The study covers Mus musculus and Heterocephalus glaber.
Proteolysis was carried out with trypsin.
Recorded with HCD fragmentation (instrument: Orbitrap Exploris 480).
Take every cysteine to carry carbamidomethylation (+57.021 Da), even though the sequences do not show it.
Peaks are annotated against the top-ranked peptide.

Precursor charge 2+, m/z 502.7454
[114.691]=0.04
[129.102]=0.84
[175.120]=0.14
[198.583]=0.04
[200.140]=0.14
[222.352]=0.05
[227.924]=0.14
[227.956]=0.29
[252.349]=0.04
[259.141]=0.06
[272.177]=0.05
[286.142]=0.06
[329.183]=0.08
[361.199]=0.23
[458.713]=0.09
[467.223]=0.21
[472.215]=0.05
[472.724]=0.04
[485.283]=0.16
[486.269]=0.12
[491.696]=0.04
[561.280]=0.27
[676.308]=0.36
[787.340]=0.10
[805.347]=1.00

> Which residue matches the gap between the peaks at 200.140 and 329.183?
The gap equals 129.043 and corresponds to glutamate (E), which has a residue mass of 129.043.

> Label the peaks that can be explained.
175.120	y1 +R
361.199	y2 +W
561.280	y4 +AE
676.308	y5 +D
805.347	y6 +E
467.223	y7 2+ +K
200.140	b2 +AK
329.183	b3 +E
787.340	y6-H2O
458.713	y7-NH3 2+

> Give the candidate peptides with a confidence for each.
#1 AKEDAEWR 99%

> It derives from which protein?
Oxysterol-binding protein-related protein 2 (Osbpl2, Q8BX94, Mus musculus), residues 442 to 449.

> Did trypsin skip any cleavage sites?
Cleavage did not occur after K2; the total is 1.

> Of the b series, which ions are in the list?
b2 and b3.